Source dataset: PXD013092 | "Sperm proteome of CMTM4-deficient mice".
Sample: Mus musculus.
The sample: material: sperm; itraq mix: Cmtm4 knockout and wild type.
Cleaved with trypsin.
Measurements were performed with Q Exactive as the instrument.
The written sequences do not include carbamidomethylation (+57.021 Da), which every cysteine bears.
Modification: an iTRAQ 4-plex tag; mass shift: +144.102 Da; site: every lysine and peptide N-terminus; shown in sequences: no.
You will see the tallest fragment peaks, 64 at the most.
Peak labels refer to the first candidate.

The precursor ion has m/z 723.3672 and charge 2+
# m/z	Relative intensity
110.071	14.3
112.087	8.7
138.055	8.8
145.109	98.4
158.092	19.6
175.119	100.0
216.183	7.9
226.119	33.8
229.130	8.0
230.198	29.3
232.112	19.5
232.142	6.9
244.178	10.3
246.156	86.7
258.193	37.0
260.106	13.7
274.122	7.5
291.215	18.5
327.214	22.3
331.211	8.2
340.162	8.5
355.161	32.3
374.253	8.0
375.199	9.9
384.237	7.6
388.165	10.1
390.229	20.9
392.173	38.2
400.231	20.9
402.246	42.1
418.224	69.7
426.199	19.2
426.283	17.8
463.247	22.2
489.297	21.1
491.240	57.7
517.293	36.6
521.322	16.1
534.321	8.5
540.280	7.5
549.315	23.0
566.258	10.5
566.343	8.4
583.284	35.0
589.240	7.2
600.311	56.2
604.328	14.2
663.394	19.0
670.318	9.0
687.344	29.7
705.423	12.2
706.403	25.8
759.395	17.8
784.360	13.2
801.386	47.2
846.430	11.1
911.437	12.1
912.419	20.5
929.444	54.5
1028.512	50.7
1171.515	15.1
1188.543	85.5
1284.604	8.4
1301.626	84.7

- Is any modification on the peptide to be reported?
  No.

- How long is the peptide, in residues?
  Residues: 11.

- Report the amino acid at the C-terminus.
  Arginine, R.

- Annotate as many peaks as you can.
  112.087: imm. R-17, 145.109: intact tag, 158.092: y1-17, 175.119: y1, 226.119: internal PQ, 229.130: y2-17, 230.198: a1, 232.112: internal CV-28, 246.156: y2, 258.193: b1, 260.106: internal CV, 355.161: internal PQE, 375.199: y3, 388.165: internal CVQ, 390.229: a2, 418.224: b2, 426.199: internal PQEA, 489.297: a3, 517.293: b3, 583.284: y5-17, 600.311: y5, 670.318: y6-17, 687.344: y6, 759.395: b5, 784.360: y7-17, 801.386: y7, 846.430: b6, 911.437: y8-18, 912.419: y8-17, 929.444: y8, 1028.512: y9, 1171.515: y10-17, 1188.543: y10

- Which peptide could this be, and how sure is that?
  LCVQNSPQEAR - confident

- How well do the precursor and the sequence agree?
  The theoretical m/z is 723.3680, which gives an error of -1.1 ppm.